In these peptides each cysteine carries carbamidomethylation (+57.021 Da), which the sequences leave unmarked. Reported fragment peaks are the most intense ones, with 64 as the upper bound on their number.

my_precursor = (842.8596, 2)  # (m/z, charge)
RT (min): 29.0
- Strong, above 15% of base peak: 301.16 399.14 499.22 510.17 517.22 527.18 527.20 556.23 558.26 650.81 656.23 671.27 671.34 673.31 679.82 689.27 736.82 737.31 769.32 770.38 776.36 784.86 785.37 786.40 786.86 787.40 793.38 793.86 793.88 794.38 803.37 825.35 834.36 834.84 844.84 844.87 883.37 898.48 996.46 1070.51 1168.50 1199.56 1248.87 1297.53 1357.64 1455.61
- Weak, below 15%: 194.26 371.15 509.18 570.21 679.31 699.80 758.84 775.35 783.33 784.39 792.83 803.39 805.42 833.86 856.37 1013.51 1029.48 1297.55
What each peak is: y5+ 656.23 | y7+ 883.37 | y10+ 1168.50 | y5-H3PO4+ 558.26 | b5-H2O+ 499.22 | y13+ 1455.61 | y6-H3PO4+ 671.34 | precursor-NH3++ 834.36 | y11-H3PO4+ 1199.56 | y6+ 769.32 | b5+ 517.22 | y10-H3PO4+ 1070.51 | precursor-H3PO4++ 793.88 | y4-NH3+ 510.17 | y3-H3PO4+ 301.16 | y8+ 996.46 | y3+ 399.14 | y13-H3PO4+ 1357.64 | y4+ 527.20 | b7+ 689.27 | b6-H2O+ 556.23 | b7-H2O+ 671.27 | y8-H3PO4+ 898.48 | y12-H3PO4++ 650.81 | precursor-H2O++ 833.86 | y12++ 699.80 | b4-NH3+ 371.15 | y4-H2O+ 509.18 | y14-H2O++ 783.33 | b10+ 1029.48 | y9-H3PO4+ 1013.51 | y11+ 1297.55 | y13-H3PO4++ 679.31
Putative IDs:
* TQGTEGDLNLEQGS[Phospho]R (confidence 99%)
Error: -3.2 ppm | Share of listed intensity explained: 57% | Backbone bonds with an ion: 10 of 14 | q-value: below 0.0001 | Source protein: Paralemmin-3 (PALM3, A6NDB9) | Protein positions: 531-545 | Organism: Homo sapiens | Precursor neutral mass: 1683.705 Da

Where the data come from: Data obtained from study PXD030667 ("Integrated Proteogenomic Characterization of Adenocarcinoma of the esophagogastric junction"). Origin (species): Homo sapiens. Proteogenomic study of adenocarcinoma of the esophagogastric junction (AEG), profiling the proteome and phosphoproteome of tumor tissues and paired normal adjacent tissues from 103 untreated patients. Tumor versus normal differences and proteomic subtypes of tumors were examined. Digestion enzyme: trypsin. Spectrometer: autoflex.